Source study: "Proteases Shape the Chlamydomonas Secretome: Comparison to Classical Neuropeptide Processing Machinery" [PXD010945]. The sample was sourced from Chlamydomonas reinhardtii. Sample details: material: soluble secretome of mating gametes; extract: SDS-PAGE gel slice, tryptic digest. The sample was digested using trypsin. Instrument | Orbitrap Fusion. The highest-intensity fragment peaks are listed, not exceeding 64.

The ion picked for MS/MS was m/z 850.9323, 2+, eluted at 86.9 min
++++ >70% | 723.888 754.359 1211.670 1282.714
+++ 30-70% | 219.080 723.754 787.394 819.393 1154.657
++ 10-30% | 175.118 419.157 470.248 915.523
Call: M[+15.9949]AAEAGPAAGLTIAEGVR
Confidence: probable, 90%
PTMs: oxidation on M1 | Monoisotopic mass: 1699.8563 Da | Mass error: -3.7 ppm | Explained intensity: 46% | Bond coverage: 6 of 17 | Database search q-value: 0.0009
Explained peaks: 175.118 (y1), 219.080 (b2), 419.157 (b4), 915.523 (y9), 1154.657 (y12), 1211.670 (y13), 1282.714 (y14)